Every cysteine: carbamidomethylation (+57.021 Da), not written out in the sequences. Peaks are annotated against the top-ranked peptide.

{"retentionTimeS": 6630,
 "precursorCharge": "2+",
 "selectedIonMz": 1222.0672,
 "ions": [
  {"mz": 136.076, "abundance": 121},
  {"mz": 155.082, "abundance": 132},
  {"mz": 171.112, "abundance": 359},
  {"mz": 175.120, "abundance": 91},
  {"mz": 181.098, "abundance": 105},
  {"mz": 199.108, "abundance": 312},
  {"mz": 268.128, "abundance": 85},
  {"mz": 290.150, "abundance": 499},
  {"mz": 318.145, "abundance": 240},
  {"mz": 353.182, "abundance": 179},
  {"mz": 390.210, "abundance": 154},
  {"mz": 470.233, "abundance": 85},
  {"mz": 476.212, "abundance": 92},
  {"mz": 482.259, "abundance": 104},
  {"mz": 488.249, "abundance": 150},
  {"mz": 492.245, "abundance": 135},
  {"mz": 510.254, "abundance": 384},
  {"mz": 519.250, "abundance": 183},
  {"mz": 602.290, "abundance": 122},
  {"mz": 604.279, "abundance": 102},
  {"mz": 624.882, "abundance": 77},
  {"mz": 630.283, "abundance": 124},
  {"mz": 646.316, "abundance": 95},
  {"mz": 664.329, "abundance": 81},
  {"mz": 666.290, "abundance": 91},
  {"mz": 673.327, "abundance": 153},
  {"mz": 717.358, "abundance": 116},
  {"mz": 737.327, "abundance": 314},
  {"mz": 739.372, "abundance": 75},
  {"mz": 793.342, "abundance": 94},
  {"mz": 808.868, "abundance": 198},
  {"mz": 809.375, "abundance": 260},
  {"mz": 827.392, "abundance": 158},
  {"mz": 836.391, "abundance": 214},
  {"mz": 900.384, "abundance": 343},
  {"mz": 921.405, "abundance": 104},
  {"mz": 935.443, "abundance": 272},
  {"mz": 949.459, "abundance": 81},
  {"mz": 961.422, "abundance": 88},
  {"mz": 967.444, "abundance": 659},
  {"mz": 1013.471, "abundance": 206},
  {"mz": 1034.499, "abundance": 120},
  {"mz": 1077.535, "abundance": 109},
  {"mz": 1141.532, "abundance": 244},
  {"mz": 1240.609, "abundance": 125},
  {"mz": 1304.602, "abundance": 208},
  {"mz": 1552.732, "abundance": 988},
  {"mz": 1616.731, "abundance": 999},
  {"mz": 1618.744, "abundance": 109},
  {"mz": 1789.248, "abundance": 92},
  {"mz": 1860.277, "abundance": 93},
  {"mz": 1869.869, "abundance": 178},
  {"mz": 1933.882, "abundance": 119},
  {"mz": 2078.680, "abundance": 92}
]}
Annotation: y1 = 175.120 | y3 = 390.210 | y4 = 519.250 | y5 = 666.290 | y6 = 737.327 | y7 = 900.384 | y8 = 1013.471 | y9 = 1141.532 | y10 = 1304.602 | y13 = 1616.731 | y13 2+ = 808.868 | y16 = 1933.882 | y16 2+ = 967.444 | b5 = 510.254 | b7 = 664.329 | b8 = 827.392 | y5-CH4SO = 602.290 | y6-CH4SO = 673.327 | y7-CH4SO = 836.391 | y9-CH4SO = 1077.535 | y13-CH4SO = 1552.732 | y16-CH4SO = 1869.869 | y16-CH4SO 2+ = 935.443 | b5-H2O = 492.245 | b7-H2O = 646.316 | b8-H2O = 809.375 | a5 = 482.259 | internal-PG = 155.082 | internal-PT-CO = 171.112 | internal-PT-H2O = 181.098 | internal-PT = 199.108 | internal-PGY = 318.145 | internal-PTPG = 353.182 | internal-YPSQ = 476.212 | internal-PSQYQL = 717.358 | imm. Y = 136.076
Putative peptide: [Gln->pyro-Glu]-QLSPTPGYPSQYQLYAM[Oxidation]ENTR
Estimated confidence: 99%
PTMs: cyclisation to pyroglutamate on the N-terminus and oxidation on M17 | Cleavages seen: 12 of 20 | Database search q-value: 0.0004 | Taxon: Mus musculus | Observed mass: 2442.120 Da

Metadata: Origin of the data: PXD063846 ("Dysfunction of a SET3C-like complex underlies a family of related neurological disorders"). Organism(s): Mus musculus. Sample conditions: strain: Flp-In T-REx 293; material: cells; genotype: TBLR1 knockout; treatment: bait: wild-type TBLR1-mCherry. Enzyme: trypsin. The fragmentation method was HCD.